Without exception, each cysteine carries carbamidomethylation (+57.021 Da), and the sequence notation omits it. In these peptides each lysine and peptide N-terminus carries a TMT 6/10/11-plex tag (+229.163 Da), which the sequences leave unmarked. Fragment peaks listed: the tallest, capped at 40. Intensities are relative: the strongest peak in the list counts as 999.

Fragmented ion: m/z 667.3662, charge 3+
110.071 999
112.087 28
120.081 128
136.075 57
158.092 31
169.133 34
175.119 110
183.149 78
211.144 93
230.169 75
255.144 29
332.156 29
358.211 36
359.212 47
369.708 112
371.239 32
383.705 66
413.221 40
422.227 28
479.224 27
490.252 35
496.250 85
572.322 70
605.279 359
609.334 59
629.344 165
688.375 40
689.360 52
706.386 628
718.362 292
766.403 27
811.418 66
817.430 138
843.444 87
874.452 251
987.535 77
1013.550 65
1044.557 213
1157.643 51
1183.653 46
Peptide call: EMDLVGLGLHPLFSSR
Match probability: 0.99
Not ruled out: none
Modifications: only the fixed ones | Molecular formula: C87[13C]4H147N22[15N]O25S | Error: +0.2 ppm | Matched intensity: 87% | Backbone bonds with an ion: 13 of 15 | Taxon: Homo sapiens | Precursor neutral mass: 1999.077 Da
Identified fragments:
110.071 999 immonium H
112.087 28 immonium R-NH3
120.081 128 immonium F
136.075 57 none
158.092 31 y1-NH3
169.133 34 none
175.119 110 y1
183.149 78 PL-CO internal
211.144 93 PL internal
230.169 75 intact tag
255.144 29 none
332.156 29 y3-NH3
358.211 36 PLF internal
359.212 47 b1
369.708 112 none
371.239 32 none
383.705 66 none
413.221 40 y7-H2O^2+
422.227 28 y7^2+
479.224 27 y4-NH3
490.252 35 b2
496.250 85 y4
572.322 70 none
605.279 359 b3
609.334 59 y5
629.344 165 none
688.375 40 y6-H2O
689.360 52 y6-NH3
706.386 628 y6
718.362 292 b4
766.403 27 none
811.418 66 none
817.430 138 b5
843.444 87 y7
874.452 251 b6
987.535 77 b7
1013.550 65 y9
1044.557 213 b8
1157.643 51 b9
1183.653 46 y11

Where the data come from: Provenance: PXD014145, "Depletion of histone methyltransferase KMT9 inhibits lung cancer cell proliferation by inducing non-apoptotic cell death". The sample material stems from Homo sapiens. Experimental condition: strain: A549; material: cells; time: 3 days after transfection; medium: DMEM with 10% fetal calf serum; mixed conditions: siControl and siKMT9alpha knock-down, 4 replicates each. Protein digestion was performed with trypsin. Instrument = Q Exactive; fragmentation = HCD.